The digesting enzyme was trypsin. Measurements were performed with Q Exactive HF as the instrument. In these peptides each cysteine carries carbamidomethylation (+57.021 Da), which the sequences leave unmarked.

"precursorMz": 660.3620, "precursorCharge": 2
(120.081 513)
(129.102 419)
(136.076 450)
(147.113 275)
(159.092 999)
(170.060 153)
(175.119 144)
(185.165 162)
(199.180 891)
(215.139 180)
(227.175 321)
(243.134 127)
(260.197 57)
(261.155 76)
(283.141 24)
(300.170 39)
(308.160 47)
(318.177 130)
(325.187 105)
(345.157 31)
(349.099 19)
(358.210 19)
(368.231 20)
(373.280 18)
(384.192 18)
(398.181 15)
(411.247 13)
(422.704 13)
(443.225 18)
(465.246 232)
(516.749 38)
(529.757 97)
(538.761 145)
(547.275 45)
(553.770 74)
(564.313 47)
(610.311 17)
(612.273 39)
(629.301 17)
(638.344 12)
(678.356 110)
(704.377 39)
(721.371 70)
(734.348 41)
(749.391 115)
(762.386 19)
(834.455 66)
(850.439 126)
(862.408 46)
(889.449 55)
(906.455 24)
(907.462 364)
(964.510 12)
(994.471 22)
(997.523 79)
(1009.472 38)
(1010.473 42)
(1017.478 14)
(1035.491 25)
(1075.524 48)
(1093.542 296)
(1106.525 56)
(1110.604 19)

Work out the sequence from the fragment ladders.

The neutral mass calculated from the precursor m/z 660.3620 and charge 2+ is 1318.709 Da.

y ladder from the C-terminus, baseline water + proton = 19.018:
y1 147.113: +128.095 = K
y2 261.155: +114.042 = N
y3 318.177: +57.022 = G
y4 465.246: +147.069 = F
y5 564.313: +99.067 = V
y6 678.356: +114.043 = N
y7 749.391: +71.035 = A
y8 850.439: +101.048 = T
y9 907.462: +57.023 = G
y10 1093.542: +186.080 = W
Interval from the last y ion to the full peptide (MH+): 226.17 = tentatively L/I + L/I

That gives [gap 226.17]WGTANVFGNK; these steps do not settle the rest.

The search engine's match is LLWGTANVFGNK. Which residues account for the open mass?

The gap of 226.17 is LL, calculated 226.168.
The whole peptide comes to 1318.703 Da, against 1318.709 measured.

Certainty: very high
Peak labels: {"imm. F": 120.081, "y_1-H2O": 129.102, "y_1": 147.113, "imm. W": 159.092, "a_2": 199.180, "b_2": 227.175, "y_2": 261.155, "LW internal": 300.170, "y_3": 318.177, "WGT internal": 345.157, "y_4": 465.246, "y_10-NH3^2": 538.761, "y_10^2": 547.275, "y_5": 564.313, "y_6": 678.356, "y_7": 749.391, "y_8": 850.439, "y_9-H2O": 889.449, "y_9": 907.462, "y_10-H2O": 1075.524, "y_10": 1093.542}